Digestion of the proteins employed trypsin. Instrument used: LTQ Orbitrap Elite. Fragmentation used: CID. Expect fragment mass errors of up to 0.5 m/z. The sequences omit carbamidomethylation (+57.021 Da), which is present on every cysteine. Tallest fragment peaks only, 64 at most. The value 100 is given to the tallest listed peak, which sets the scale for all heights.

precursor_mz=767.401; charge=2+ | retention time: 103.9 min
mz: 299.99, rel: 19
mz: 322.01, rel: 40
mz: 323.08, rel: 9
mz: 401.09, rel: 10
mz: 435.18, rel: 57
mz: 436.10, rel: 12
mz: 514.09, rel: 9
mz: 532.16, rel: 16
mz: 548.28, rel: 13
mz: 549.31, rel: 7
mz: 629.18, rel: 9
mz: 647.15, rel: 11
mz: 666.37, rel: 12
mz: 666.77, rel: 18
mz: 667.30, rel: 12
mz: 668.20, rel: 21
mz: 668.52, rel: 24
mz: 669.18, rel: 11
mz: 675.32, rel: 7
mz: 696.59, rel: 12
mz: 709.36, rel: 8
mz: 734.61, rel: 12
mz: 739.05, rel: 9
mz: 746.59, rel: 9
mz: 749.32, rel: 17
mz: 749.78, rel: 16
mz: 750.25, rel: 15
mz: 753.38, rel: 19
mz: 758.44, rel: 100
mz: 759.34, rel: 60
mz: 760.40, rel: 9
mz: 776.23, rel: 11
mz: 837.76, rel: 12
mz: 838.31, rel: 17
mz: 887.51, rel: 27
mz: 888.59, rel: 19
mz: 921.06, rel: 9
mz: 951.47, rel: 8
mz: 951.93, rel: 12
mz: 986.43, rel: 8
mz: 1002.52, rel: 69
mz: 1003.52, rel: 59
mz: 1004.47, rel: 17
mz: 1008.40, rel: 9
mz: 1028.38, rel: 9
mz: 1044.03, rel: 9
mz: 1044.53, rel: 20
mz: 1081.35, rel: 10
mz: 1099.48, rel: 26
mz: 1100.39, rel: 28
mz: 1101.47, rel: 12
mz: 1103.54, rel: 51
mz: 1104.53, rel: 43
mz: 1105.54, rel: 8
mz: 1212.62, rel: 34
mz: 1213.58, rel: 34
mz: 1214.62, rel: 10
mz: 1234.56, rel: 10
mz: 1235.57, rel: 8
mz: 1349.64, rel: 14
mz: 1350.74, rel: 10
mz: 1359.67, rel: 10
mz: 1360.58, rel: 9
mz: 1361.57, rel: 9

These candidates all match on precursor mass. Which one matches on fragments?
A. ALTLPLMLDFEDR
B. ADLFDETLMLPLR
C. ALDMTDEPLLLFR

Pick C, ALDMTDEPLLLFR. b and y ions that find a matching peak: 3 for A, 4 for B and 18 for C.

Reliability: very strong, 99%
Annotated peaks: 322.01 y2+, 435.18 y3+, 548.28 y4+, 887.51 y7+, 1002.52 y8+, 1103.54 y9+, 1234.56 y10+, 1349.64 y11+, 675.32 y11++, 299.99 b3+, 532.16 b5+, 647.15 b6+, 776.23 b7+, 986.43 b9+, 1099.48 b10+, 1212.62 b11+, 1359.67 b12+, 514.09 b5-H2O+, 629.18 b6-H2O+, 436.10 y3+ isotope, 888.59 y7+ isotope, 1104.53 y9+ isotope, 1235.57 y10+ isotope, 1350.74 y11+ isotope, 1360.58 b12+ isotope